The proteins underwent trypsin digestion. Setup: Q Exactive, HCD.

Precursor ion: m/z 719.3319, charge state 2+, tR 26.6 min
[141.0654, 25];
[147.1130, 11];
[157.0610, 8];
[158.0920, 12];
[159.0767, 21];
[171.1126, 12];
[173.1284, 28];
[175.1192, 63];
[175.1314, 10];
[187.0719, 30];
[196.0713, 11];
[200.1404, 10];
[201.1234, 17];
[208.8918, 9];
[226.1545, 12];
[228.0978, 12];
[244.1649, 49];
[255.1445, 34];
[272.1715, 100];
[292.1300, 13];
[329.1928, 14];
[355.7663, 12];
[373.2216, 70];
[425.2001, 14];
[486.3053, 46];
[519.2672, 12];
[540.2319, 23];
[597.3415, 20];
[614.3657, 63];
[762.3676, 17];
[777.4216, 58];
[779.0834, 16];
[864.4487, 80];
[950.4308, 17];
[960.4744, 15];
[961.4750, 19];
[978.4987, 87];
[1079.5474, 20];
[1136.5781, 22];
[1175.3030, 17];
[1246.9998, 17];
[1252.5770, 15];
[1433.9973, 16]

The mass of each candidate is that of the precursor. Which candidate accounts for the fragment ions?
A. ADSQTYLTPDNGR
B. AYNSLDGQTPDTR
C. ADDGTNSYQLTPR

Answer: C, ADDGTNSYQLTPR. Match counts for b and y ions: 2 for A, 2 for B and 11 for C.

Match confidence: 99%
Peak labels: 158.0920 y1-NH3, 159.0767 a2, 175.1192 y1, 187.0719 b2, 255.1445 y2-NH3, 272.1715 y2, 292.1300 internal YQ, 373.2216 y3, 486.3053 y4, 597.3415 y5-NH3, 614.3657 y5, 777.4216 y6, 864.4487 y7, 960.4744 y8-H2O, 961.4750 y8-NH3, 978.4987 y8, 1079.5474 y9, 1136.5781 y10